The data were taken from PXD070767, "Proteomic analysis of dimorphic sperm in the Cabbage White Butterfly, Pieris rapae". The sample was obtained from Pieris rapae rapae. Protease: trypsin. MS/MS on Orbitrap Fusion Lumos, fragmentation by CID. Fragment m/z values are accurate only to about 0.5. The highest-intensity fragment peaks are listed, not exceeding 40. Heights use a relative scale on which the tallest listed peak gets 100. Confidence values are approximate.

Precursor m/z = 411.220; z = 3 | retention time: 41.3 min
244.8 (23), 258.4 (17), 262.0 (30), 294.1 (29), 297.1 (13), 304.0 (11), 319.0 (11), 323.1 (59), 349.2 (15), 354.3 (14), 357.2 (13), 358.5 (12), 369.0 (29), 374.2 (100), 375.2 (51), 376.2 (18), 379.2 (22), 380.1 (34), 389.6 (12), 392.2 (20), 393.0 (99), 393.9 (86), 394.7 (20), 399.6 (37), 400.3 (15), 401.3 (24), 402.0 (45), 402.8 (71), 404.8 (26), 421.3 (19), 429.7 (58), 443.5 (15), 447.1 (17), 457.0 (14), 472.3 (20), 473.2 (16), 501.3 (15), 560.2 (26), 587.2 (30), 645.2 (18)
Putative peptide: MRDIENVVQK, strong, 95%
Formula: C51H90N16O17S; Bond coverage: 4 of 9; Measured neutral mass: 1230.638 Da
Matched peaks: y(3) = 374.2; y(5) = 587.2; y(5)^2 = 294.1; y(6)^2 = 358.5; b(5) = 645.2; b(5)^2 = 323.1; b(6)^2 = 380.1; b(7)^2 = 429.7